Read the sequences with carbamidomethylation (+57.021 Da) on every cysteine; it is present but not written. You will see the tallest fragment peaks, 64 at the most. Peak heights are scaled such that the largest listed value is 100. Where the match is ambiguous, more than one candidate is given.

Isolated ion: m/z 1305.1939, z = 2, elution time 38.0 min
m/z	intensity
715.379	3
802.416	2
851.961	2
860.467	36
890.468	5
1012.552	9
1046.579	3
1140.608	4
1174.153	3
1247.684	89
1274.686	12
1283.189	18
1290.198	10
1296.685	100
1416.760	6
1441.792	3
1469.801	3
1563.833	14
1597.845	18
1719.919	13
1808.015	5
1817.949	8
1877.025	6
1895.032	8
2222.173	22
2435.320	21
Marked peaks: 715.379 = y7; 802.416 = y8 +S; 1012.552 = y10 +PL; 1140.608 = y11 +Q; 1416.760 = y13 +YI; 1563.833 = y14 +F; 1719.919 = y15 +R; 860.467 = y15++; 1174.153 = y21++; 1247.684 = y22++ +F; 890.468 = b8; 1046.579 = b9 +R; 1469.801 = b12 +FYI; 1597.845 = b13 +Q; 1808.015 = b15 +PL; 1895.032 = b16 +S; 2222.173 = b19 +PTE; 2435.320 = b22 +AAA; 851.961 = y15-NH3++; 1817.949 = y16-NH3; 1877.025 = b16-H2O; 1441.792 = a12; 1296.685 = prec-NH3++
ID: DFSLALKDRFYIQPLSPTEAAAR
Posterior probability: 0.90
Alternative assignments: none
Elemental formula: C119H185N31O35
Calculated monoisotopic mass: 2608.3649 Da
Error: +3.2 ppm
Share of listed intensity explained: 90%
Stretches of unproven order: S3-D8, Y11-I12, P14-L15, P17-E19

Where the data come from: The sample originates from Arabidopsis thaliana. Conditions of this sample: strain: Col-0; time: 2.5 weeks growth; medium: soil, 16 hour photoperiod. Protease for the digest: trypsin. The instrument used was Q Exactive.